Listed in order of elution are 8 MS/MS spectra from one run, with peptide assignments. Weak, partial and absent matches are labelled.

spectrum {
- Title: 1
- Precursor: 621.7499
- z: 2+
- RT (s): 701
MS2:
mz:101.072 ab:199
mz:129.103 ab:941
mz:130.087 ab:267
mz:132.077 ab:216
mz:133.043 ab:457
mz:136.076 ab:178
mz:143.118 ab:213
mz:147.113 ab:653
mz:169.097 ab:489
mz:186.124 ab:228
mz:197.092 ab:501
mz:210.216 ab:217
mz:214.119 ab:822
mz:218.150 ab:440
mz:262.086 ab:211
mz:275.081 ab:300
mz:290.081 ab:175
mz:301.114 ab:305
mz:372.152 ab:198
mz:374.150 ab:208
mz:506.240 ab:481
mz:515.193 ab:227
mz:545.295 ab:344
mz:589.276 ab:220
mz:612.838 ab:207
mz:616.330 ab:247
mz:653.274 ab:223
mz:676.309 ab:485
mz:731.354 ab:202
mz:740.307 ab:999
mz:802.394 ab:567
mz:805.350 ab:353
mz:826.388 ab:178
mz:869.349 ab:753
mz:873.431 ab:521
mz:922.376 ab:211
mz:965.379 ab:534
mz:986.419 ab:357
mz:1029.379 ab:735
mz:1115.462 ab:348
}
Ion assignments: y1 147.113, y2 218.150, y4 506.240, y5 653.274, y6 740.307, y7 869.349, y8 1029.379, y8 2+ 515.193, b2 214.119, b3 374.150, y1-H2O 129.103, y1-NH3 130.087, y5-CH4SO 589.276, y6-CH4SO 676.309, y7-CH4SO 805.350, y8-CH4SO 965.379, b2-NH3 197.092, a2 186.124, int C(+57.02)E-CO 262.086, int NC(+57.02) 275.081, int C(+57.02)E 290.081, Imm-Q 101.072, Imm-C(cam) 133.043
Likeliest peptide: VNC(+57.02)ESM(+15.99)C(+57.02)QAK, 0.99
Elemental formula: C46H79N15O19S3 | Matched intensity: 68% | Measured neutral mass: 1241.485 Da

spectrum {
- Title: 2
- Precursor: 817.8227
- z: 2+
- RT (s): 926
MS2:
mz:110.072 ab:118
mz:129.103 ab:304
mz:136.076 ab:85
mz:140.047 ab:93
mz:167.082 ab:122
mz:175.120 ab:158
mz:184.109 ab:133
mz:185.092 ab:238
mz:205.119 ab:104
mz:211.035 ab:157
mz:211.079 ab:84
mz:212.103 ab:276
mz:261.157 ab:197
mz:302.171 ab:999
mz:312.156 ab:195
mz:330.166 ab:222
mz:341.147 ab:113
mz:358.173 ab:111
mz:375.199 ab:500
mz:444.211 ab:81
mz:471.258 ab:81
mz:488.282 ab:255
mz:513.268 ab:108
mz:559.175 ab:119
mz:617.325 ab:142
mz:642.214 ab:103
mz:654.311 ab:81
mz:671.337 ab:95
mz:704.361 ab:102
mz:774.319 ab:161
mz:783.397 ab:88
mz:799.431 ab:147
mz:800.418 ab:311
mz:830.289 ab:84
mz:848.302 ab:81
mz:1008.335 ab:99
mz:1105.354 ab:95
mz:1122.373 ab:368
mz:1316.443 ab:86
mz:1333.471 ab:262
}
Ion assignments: y2 205.119, y3 302.171, y5 513.268, b4 559.175, b7 848.302, b8 1008.335, b9 1122.373, b11 1333.471, b5-H2O 642.214, b7-H2O 830.289, b9-NH3 1105.354, b11-NH3 1316.443, Imm-H 110.072
Likeliest peptide: C(+57.02)C(+57.02)HTTSTC(+57.02)NPNPSV, 0.90
Elemental formula: C62H99N21O25S3 | Matched intensity: 37% | Measured neutral mass: 1633.631 Da

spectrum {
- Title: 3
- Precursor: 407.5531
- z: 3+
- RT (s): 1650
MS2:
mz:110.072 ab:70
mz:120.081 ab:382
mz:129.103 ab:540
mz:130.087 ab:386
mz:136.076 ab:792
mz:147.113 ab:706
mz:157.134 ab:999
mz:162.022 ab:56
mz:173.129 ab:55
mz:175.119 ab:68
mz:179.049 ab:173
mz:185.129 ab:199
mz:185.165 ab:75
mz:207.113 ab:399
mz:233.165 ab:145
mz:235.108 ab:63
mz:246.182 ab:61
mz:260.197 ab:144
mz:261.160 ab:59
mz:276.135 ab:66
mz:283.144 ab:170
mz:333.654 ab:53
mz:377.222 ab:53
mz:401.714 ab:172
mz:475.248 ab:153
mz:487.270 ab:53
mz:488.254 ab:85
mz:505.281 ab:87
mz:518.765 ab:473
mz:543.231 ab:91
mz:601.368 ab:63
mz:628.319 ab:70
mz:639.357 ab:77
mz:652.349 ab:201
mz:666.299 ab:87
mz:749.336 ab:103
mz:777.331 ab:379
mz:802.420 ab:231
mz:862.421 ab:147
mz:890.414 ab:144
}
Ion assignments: y1 147.113, y2 260.197, y5 639.357, y6 802.420, y6 2+ 401.714, y7 2+ 475.248, y8 2+ 518.765, b2 185.129, y1-H2O 129.103, y1-NH3 130.087, a2 157.134, int SF-CO 207.113, int SF 235.108, int YH(+57.02)GQ 543.231, Imm-H 110.072, Imm-F 120.081, Imm-Y 136.076
Likeliest peptide: ALSFYH(+57.02)GQIK, 0.70
Measured neutral mass: 1219.637 Da

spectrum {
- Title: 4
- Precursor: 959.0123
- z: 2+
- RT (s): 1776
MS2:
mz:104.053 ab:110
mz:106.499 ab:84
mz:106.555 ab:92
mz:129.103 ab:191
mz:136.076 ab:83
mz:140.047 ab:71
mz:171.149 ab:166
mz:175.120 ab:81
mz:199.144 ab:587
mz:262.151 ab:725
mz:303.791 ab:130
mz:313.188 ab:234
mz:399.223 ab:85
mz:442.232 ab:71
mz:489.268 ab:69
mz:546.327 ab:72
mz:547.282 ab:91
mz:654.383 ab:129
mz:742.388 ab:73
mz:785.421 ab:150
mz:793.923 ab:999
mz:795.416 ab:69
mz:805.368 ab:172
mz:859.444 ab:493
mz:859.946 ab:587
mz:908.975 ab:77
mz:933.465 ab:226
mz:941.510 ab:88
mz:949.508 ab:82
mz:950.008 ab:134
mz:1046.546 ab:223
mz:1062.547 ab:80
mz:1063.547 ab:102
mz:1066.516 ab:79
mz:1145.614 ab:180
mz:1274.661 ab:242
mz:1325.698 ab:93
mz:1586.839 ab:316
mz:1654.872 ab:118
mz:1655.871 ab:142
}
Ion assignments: y1 175.120, y2 262.151, y5 547.282, y7 805.368, y8 933.465, y9 1046.546, y10 1145.614, y11 1274.661, y14 1586.839, y14 2+ 793.923, y15 2+ 859.444, y16 2+ 908.975, b2 199.144, b15 1654.872, a2 171.149, precursor-H2O 2+ 949.508, int PSK 313.188, int PSKE 442.232, int PSKEVI 654.383, Imm-M 104.053, y15 2+ M+1 859.946, precursor-H2O 2+ M+1 950.008, b15 M+1 1655.871
Likeliest peptide: VVMPSKEVIKEEAVDSR via the M+1 peak, 0.99
Elemental formula: C82H142N22O28S | Matched intensity: 79% | Measured neutral mass: 1916.010 Da (M+1 peak)

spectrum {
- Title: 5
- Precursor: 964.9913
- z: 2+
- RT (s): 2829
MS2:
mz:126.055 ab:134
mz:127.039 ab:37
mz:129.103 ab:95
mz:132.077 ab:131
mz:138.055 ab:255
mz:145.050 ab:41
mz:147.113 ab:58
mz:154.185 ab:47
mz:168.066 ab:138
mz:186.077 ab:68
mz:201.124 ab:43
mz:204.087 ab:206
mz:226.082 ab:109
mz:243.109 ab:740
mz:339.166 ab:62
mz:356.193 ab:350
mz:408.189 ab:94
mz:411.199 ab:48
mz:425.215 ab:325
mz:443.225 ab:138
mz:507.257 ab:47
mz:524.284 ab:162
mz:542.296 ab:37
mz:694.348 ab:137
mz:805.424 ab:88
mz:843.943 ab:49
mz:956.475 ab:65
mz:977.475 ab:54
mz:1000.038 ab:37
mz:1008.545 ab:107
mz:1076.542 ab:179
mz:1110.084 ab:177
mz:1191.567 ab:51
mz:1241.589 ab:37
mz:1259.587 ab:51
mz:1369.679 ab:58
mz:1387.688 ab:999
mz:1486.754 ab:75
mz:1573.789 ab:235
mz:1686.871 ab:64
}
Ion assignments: nothing assigned
Likeliest peptide: none found
Measured neutral mass: 1927.968 Da

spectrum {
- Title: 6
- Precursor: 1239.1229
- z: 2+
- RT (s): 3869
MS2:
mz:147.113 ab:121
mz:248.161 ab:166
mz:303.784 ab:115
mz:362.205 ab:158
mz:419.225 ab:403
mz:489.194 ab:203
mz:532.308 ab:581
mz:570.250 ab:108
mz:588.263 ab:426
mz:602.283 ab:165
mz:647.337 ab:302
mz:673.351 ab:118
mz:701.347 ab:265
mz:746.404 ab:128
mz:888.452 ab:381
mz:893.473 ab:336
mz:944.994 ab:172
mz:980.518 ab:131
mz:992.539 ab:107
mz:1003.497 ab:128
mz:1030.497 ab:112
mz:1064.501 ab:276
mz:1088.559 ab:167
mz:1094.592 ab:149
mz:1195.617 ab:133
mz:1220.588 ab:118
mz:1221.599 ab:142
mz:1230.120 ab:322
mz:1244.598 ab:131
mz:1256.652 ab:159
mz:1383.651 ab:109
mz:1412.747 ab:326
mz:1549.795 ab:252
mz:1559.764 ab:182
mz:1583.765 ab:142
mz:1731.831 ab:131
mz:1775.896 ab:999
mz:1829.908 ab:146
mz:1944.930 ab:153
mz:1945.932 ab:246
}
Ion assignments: y1 147.113, y2 248.161, y3 362.205, y4 419.225, y5 532.308, y6 647.337, y7 746.404, y8 893.473, y9 992.539, y11 1256.652, y13 1412.747, y14 1549.795, y16 1775.896, y16 2+ 888.452, y17 2+ 944.994, y18 2+ 980.518, b6 588.263, b7 701.347, b10 1064.501, b12 1220.588, b13 1383.651, b15 1583.765, b17 1829.908, b18 1944.930, b6-H2O 570.250, b12-NH3 2+ 602.283, a7 673.351, precursor-NH3 2+ 1230.120, b12 M+1 1221.599, b18 M+1 1945.932
Likeliest peptide: VSDSQALPEHGVYTVFVDLGNTK via the M+1 peak, 0.99
Elemental formula: C110H170N28O37 | Matched intensity: 84% | Measured neutral mass: 2476.231 Da (M+1 peak)

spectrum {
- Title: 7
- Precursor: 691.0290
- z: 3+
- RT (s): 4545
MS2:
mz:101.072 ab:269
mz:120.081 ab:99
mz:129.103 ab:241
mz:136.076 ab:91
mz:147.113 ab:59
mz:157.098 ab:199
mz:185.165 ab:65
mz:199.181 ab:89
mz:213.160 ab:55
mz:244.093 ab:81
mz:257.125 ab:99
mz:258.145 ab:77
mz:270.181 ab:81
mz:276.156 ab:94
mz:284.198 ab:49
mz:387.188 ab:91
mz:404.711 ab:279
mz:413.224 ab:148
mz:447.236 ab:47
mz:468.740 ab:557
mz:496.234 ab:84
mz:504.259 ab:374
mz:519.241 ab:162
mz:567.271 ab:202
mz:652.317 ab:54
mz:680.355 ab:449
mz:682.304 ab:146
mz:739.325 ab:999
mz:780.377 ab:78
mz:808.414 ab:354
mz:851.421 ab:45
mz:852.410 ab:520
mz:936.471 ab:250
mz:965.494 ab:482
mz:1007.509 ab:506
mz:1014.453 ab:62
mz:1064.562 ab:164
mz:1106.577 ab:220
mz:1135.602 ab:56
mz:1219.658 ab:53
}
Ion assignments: y1 147.113, y2 276.156, y4 519.241, y5 682.304, y6 739.325, y7 852.410, y8 965.494, y9 1064.562, y10 1135.602, b1 157.098, b4 496.234, b5 567.271, b6 680.355, b7 808.414, b7 2+ 404.711, b8 936.471, b8 2+ 468.740, b9 1007.509, b9 2+ 504.259, b10 1106.577, b11 1219.658, y2-H2O 258.145, y3-H2O 387.188, a1 129.103, int VL-CO 185.165, int VL 213.160, int NE 244.093, int QQ 257.125, int AVL 284.198, Imm-Q 101.072, Imm-Y 136.076
Likeliest peptide: (+43.01)-IMAHAIQQAVLLGYNEEK, 0.85
Elemental formula: C91H147N25O28S | Matched intensity: 91% | Measured neutral mass: 2070.065 Da

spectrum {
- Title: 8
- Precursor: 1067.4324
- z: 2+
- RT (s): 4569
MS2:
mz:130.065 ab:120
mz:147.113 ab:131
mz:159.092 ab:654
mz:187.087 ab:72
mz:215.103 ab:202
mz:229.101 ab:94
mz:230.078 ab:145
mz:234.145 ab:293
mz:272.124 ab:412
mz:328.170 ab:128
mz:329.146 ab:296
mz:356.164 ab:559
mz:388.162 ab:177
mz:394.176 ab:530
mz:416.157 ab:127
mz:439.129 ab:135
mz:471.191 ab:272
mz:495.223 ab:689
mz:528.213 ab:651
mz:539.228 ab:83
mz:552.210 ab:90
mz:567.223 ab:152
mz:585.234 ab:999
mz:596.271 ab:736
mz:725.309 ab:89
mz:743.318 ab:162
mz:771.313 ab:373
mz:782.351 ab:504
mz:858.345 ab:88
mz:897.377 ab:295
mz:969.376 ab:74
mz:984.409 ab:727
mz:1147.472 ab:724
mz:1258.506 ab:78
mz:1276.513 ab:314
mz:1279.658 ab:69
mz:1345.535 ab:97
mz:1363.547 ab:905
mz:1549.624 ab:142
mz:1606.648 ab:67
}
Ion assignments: y1 147.113, y2 234.145, y3 394.176, y4 495.223, y5 596.271, y6 782.351, y7 897.377, y8 984.409, y9 1147.472, y10 1276.513, y11 1363.547, y12 1549.624, y13 1606.648, b3 356.164, b4 471.191, b5 528.213, b6 585.234, b7 771.313, b8 858.345, y10-H2O 1258.506, y11-H2O 1345.535, b6-H2O 567.223, b9-H2O 969.376, a2 229.101, a3 328.170, a7 743.318, int VD 215.103, int DGG 230.078, int VDG 272.124, int VDGG 329.146, int GGWS 388.162, int DGGW 416.157, int YSDW 552.210, Imm-W 159.092
Likeliest peptide: C(+39.99)IVDGGWSEYSDWTTC(+57.02)SK, 0.70
Measured neutral mass: 2132.850 Da

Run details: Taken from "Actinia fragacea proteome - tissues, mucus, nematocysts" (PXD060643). Taxonomy: Actinia fragacea. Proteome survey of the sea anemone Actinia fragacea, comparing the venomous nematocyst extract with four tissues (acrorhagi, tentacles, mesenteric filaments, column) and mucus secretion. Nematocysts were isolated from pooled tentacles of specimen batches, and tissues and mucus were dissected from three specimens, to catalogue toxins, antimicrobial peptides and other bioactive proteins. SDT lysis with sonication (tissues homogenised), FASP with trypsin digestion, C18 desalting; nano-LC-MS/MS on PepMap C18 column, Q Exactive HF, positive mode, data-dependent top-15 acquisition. Protein digestion was performed with trypsin. Instrument used: Q Exactive HF. Fragmentation used: HCD.